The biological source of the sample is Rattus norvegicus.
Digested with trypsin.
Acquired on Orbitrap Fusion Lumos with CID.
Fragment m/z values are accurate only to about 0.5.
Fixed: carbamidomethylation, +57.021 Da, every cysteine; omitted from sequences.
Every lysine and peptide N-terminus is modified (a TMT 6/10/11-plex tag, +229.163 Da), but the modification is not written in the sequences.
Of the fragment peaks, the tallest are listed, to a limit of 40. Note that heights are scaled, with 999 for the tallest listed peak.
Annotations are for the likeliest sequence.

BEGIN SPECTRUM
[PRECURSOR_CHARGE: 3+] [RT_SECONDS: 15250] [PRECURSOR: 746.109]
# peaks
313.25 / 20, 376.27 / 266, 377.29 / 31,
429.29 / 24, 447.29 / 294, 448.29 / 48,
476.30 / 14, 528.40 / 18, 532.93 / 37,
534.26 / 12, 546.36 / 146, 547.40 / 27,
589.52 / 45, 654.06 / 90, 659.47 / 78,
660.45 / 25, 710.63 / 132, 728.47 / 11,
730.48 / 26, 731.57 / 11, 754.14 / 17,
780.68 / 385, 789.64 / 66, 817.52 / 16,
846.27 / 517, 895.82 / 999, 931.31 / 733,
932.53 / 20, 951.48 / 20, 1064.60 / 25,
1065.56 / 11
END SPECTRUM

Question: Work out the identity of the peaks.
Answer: y1 at 376.27 | y1 isotope at 377.29 | y2-H2O at 429.29 | y2 at 447.29 | y2 isotope at 448.29 | y3-H2O at 528.40 | b8++ at 532.93 | y3 at 546.36 | y3 isotope at 547.40 | b9++ at 589.52 | b10++ at 654.06 | y4 at 659.47 | y4 isotope at 660.45 | b11++ at 710.63 | y5 at 730.48 | y5 isotope at 731.57 | b13-H2O++ at 780.68 | b13++ at 789.64 | y6 at 817.52 | b14++ at 846.27 | b15++ at 895.82 | b16++ at 931.31 | b7 at 951.48 | b8 at 1064.60 | b8 isotope at 1065.56

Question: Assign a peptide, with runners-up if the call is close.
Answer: SSEYIAAILELSALVAK
Reliability: 99%

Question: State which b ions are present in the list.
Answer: b7, b8, b9, b10, b11, b13, b14, b15 and b16.

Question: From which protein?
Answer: Cytochrome P450 4F1 (Cyp4f1, P33274), residues 218 to 234.

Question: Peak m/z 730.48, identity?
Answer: The signal at m/z 730.48 corresponds to y5, namely the last 5 residues (ALVAK), charge 1+.